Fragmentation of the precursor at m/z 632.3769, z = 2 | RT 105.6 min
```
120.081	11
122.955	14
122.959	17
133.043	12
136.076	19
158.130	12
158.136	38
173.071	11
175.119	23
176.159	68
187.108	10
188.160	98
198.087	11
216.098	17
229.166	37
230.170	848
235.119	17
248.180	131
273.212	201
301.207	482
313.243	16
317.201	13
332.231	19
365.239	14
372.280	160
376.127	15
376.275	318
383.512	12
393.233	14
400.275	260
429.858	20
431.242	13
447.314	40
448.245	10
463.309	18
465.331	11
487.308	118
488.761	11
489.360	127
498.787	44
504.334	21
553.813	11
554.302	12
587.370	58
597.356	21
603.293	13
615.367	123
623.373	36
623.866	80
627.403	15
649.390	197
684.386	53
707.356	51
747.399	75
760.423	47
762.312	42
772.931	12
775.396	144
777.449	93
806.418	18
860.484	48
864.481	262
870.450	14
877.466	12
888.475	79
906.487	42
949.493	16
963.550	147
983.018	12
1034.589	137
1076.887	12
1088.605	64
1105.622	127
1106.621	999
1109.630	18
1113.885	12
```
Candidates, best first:
1) [+229.1629]-AVSQC[+57.0215]LK[+229.1629], confident, 99%
Mods: a TMT 6/10/11-plex tag on the N-terminus, carbamidomethylation on C5 and a TMT 6/10/11-plex tag on K7; Formula: C49[13C]8H100N12[15N]2O15S; Precursor error: -2.4 ppm; Intensity explained: 62%; Bonds covered: 6 of 6; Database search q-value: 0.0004; Protein match: Isoform 2 of V-set and immunoglobulin domain-containing protein 1 (VSIG1, Q86XK7-2); Location: 85-91; Species: Homo sapiens
Peak identities: imm(C(cam)) (133.043); int VS (187.108); int SQ-H2O (198.087); int SQ (216.098); tag ion (230.170); a1 (273.212); b1 (301.207); a2 (372.280); int SQC[+57.0215] (376.127); y1 (376.275); b2 (400.275); b3 (487.308); y2 (489.360); a4 (587.370); b4-H2O (597.356); b4 (615.367); p-H2O(2+) (623.373); p-NH3(2+) (623.866); y3 (649.390); a5 (747.399); y4-NH3 (760.423); b5 (775.396); y4 (777.449); a6 (860.484); y5 (864.481); b6 (888.475); y6 (963.550)

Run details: The material is from Homo sapiens. Digestion protease: trypsin. Spectra from Q Exactive, fragmentation method HCD.